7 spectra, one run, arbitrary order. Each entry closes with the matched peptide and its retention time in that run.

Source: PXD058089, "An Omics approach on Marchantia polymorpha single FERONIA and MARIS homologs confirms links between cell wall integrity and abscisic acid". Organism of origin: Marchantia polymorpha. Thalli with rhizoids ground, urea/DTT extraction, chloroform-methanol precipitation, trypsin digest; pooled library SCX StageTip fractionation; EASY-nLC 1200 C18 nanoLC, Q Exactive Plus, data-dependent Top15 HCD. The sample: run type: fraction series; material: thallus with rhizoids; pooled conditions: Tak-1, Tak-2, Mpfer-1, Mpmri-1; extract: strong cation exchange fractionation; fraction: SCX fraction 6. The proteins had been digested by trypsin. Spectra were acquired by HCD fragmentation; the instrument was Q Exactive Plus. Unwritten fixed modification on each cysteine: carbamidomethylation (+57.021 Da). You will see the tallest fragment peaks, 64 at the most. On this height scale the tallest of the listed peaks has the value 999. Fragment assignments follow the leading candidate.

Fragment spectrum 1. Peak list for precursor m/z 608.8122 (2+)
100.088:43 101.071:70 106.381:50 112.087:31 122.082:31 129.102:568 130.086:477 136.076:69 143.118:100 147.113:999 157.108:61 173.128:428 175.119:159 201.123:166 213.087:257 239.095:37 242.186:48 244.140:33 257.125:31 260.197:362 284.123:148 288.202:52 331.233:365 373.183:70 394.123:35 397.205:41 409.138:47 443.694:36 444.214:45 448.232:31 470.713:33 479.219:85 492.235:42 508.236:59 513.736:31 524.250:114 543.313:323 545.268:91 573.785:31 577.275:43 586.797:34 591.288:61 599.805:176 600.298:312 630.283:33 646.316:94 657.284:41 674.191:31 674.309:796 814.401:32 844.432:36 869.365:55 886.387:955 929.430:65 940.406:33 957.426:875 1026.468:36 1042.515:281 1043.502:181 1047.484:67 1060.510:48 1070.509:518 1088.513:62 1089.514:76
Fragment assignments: {"y1 +K": 147.113, "y2 +L": 260.197, "y3 +A": 331.233, "y5 +PD": 543.313, "y8 +ATE": 844.432, "y10 +SE": 1060.510, "b2 +RS": 244.140, "b3 +E": 373.183, "b5 +AT": 545.268, "b6 +E": 674.309, "b8 +PD": 886.387, "b8 2+": 443.694, "b9 +A": 957.426, "b9 2+": 479.219, "b10 +L": 1070.509, "y1-H2O": 129.102, "y1-NH3": 130.086, "y2-H2O": 242.186, "b6-NH3": 657.284, "b8-NH3": 869.365, "b9-NH3": 940.406, "a6": 646.316, "a9": 929.430, "a10": 1042.515, "precursor-H2O 2+": 599.805, "precursor-NH3 2+": 600.298, "int PD": 213.087, "int PDA": 284.123, "int PDAL": 397.205, "R-NH3 immonium": 112.087}
Interpretation: RSEATEPDALK - 99%
RT: 20.9 min

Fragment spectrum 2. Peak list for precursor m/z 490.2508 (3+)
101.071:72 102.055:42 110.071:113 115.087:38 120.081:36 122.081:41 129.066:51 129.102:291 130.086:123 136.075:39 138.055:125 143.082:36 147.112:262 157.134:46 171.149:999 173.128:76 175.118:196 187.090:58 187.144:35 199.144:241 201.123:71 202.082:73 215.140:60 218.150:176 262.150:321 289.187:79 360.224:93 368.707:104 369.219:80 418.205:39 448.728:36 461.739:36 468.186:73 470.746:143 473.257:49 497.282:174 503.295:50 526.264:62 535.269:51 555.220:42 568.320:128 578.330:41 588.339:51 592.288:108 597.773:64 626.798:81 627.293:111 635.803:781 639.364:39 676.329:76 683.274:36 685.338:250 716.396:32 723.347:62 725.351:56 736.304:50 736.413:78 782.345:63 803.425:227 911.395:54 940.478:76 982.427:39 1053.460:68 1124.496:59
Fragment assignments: {"y1 +K": 147.112, "y2 +A": 218.150, "y3 +A": 289.187, "y4 +A": 360.224, "y6 +VE": 588.339, "y7 +Q": 716.396, "y8 +S": 803.425, "y9 +H": 940.478, "y9 2+": 470.746, "y10 2+ +E": 535.269, "y11 2+ +N": 592.288, "y12 2+ +S": 635.803, "y13 2+ +V": 685.338, "b2 +VV": 199.144, "y1-H2O": 129.102, "y1-NH3": 130.086, "y2-NH3": 201.123, "y9-H2O 2+": 461.739, "y10-H2O 2+": 526.264, "y12-H2O 2+": 626.798, "y12-NH3 2+": 627.293, "y13-H2O 2+": 676.329, "a2": 171.149, "int AA-CO": 115.087, "int AA": 143.082, "int SN": 202.082, "int SNEH": 468.186, "Q immonium": 101.071, "E immonium": 102.055, "H immonium": 110.071}
Interpretation: VVSNEHSQVEAAAK - 99%
RT: 17.9 min

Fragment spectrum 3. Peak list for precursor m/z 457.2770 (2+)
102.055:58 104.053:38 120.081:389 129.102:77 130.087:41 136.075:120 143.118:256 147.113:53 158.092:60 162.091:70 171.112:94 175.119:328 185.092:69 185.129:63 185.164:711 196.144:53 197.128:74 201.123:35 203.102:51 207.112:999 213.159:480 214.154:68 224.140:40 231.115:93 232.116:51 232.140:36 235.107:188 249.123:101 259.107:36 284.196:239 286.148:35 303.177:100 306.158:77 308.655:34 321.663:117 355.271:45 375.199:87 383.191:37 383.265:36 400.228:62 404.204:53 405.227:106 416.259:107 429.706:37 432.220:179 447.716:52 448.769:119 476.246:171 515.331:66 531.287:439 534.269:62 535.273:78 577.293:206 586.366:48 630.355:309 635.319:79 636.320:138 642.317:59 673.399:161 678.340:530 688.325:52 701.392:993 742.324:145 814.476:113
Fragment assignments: {"y1 +R": 175.119, "y2 +G": 232.140, "y3 +A": 303.177, "y4 +E": 432.220, "y5 +V": 531.287, "y6 +V": 630.355, "y7 +A": 701.392, "y8 +L": 814.476, "b2 +VL": 213.159, "b3 +A": 284.196, "b4 +V": 383.265, "y1-NH3": 158.092, "y3-NH3": 286.148, "a2": 185.164, "a4": 355.271, "int AV-CO": 143.118, "int AV": 171.112, "int LA": 185.129, "E immonium": 102.055}
Interpretation: VLAVVEAGR - 99%
RT: 43.9 min

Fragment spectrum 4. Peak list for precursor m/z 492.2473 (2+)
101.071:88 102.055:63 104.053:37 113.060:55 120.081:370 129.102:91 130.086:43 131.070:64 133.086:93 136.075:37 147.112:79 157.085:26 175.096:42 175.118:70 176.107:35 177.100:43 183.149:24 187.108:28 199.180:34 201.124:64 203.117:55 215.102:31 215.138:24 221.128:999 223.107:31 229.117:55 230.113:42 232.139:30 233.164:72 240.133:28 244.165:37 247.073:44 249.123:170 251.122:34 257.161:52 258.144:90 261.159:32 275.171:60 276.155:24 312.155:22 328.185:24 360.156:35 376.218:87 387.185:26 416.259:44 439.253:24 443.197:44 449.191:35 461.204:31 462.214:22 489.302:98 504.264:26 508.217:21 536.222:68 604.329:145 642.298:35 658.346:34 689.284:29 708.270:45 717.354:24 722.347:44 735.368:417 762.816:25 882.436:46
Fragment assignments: {"y1 +K": 147.112, "y2 +Q": 275.171, "y3 +T": 376.218, "y4 +L": 489.302, "y5 +D": 604.329, "y6 +M": 735.368, "y7 +F": 882.436, "b2 +TF": 249.123, "y1-H2O": 129.102, "y1-NH3": 130.086, "y2-H2O": 257.161, "y2-NH3": 258.144, "y6-H2O": 717.354, "a2": 221.128, "int DL-CO": 201.124, "int LT": 215.138, "int DL": 229.117, "int TQ": 230.113, "int MD": 247.073, "int MDL": 360.156, "int MDLT": 461.204, "Q immonium": 101.071, "M immonium": 104.053, "F immonium": 120.081}
Interpretation: TFMDLTQK - 99%
RT: 58.4 min

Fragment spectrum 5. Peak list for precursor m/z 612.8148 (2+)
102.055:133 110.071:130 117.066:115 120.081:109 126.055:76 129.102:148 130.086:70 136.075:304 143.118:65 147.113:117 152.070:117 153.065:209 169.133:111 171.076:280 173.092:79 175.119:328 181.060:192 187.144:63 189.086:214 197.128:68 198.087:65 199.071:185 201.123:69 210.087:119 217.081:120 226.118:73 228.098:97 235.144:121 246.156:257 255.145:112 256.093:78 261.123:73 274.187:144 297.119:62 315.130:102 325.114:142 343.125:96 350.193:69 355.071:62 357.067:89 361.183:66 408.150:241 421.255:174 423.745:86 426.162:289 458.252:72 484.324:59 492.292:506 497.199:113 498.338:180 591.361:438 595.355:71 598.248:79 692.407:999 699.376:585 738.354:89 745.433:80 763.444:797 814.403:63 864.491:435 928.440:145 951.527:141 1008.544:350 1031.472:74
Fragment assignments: {"y1 +R": 175.119, "y2 +V": 274.187, "y3 +F": 421.255, "y4 +A": 492.292, "y5 +V": 591.361, "y6 +T": 692.407, "y7 +A": 763.444, "y8 +T": 864.491, "y9 +S": 951.527, "y10 +G": 1008.544, "b2 +ES": 217.081, "y7-H2O": 745.433, "y8-H2O 2+": 423.745, "b2-H2O": 199.071, "b3-H2O": 256.093, "b4-H2O": 343.125, "a1": 102.055, "a2": 189.086, "int TA": 173.092, "int TV": 201.123, "F immonium": 120.081}
Interpretation: ESGSTATVAFVR - 99%
RT: 50.5 min

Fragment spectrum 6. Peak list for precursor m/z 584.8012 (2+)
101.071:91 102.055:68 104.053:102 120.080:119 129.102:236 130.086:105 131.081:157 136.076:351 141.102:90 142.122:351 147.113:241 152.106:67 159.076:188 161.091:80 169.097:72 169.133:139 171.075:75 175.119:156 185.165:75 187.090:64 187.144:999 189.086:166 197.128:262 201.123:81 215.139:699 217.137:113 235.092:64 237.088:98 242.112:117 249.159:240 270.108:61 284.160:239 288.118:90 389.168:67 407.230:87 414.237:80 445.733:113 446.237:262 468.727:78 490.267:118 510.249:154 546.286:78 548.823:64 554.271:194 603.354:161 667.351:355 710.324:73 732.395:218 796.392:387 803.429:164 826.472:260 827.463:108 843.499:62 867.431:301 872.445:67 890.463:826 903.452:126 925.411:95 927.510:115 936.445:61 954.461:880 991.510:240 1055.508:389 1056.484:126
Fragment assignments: {"y1 +K": 147.113, "y3 +M[Oxidation]L": 407.230, "y4 +M[Oxidation]": 554.271, "y5 +L": 667.351, "y6 +E": 796.392, "y7 +A": 867.431, "y8 +S": 954.461, "y9 +T": 1055.508, "b2 +IT": 215.139, "y1-H2O": 129.102, "y1-NH3": 130.086, "y4-CH4SO": 490.267, "y5-CH4SO": 603.354, "y6-CH4SO": 732.395, "y7-CH4SO": 803.429, "y8-CH4SO": 890.463, "y8-H2O": 936.445, "y8-H2O 2+": 468.727, "y9-CH4SO": 991.510, "b2-H2O": 197.128, "b3-H2O": 284.160, "a2": 187.144, "int SA-CO": 131.081, "int SA": 159.076, "int TS-CO": 161.091, "int TS-H2O": 171.075, "int TS": 189.086, "int SAE-H2O": 270.108, "int SAE": 288.118, "int TSAE": 389.168, "E immonium": 102.055, "M immonium": 104.053}
Interpretation: ITSAELM[Oxidation]M[Oxidation]LK - 99%
RT: 55.9 min

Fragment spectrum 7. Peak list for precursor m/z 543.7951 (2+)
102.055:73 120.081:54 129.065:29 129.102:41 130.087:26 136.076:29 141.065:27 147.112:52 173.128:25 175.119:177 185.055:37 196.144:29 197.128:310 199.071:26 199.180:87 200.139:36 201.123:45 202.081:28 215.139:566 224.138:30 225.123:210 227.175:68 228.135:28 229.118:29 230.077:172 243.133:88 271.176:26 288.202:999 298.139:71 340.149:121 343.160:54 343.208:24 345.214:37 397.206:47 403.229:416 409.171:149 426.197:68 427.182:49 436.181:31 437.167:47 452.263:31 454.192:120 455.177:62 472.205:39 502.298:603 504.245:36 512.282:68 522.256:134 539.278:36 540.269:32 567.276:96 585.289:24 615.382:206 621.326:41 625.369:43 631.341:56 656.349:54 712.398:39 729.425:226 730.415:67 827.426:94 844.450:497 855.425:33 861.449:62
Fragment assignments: {"y1 +R": 175.119, "y2 +L": 288.202, "y3 +D": 403.229, "y4 +V": 502.298, "y5 +I": 615.382, "y6 +N": 729.425, "y7 +D": 844.450, "b2 +EL": 243.133, "b4 +DN": 472.205, "b5 +I": 585.289, "y2-NH3": 271.176, "y6-NH3": 712.398, "y7-NH3": 827.426, "b2-H2O": 225.123, "b3-H2O": 340.149, "b4-H2O": 454.192, "b4-NH3": 455.177, "b5-H2O": 567.276, "a1": 102.055, "a2": 215.139, "int NI-CO": 200.139, "int LD-CO": 201.123, "int DN-CO": 202.081, "int NI": 228.135, "int LD": 229.118, "int DN": 230.077, "int LDN": 343.160}
Interpretation: ELDNIVDLR - 99%
RT: 74.3 min